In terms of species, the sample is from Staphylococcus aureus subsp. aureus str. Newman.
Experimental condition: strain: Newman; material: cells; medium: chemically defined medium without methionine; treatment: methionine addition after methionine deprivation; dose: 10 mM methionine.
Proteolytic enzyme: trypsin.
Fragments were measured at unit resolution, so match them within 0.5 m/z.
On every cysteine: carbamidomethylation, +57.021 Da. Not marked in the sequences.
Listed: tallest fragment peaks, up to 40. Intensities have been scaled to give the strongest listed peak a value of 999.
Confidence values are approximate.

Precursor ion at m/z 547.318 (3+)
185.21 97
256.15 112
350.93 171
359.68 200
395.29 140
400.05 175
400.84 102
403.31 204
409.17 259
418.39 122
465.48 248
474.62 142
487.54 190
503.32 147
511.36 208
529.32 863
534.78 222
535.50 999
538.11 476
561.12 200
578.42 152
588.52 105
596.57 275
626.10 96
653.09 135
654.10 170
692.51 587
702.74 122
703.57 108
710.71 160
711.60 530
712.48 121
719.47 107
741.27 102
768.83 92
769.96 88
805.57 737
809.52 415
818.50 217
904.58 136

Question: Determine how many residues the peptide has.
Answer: 13 amino acid residues.

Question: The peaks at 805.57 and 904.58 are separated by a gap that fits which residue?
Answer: The separation is 99.01, consistent with valine (V) at residue mass 99.07.

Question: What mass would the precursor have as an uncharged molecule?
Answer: Subtract 1.00728 from the m/z and multiply the result by 3: 1638.932 Da.

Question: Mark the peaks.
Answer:
| m/z | ion |
|---|---|
| 465.48 | y3 +FYK[Label:13C(6)15N(2)] |
| 578.42 | y4 +L |
| 692.51 | y5 +N |
| 805.57 | y6 +L |
| 403.31 | y6(2+) |
| 904.58 | y7 +V |
| 503.32 | y8(2+) +T |
| 418.39 | b7(2+) |
| 588.52 | b10(2+) +LNL |
| 653.09 | b11-H2O(2+) |

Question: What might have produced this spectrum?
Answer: QLK[Label:13C(6)15N(2)]QETVLNLFYK[Label:13C(6)15N(2)] (prob. 99%)

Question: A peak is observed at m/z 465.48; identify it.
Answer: The peak at m/z 465.48 is assigned to y3, which represents the last 3 residues (FYK), charge 1+.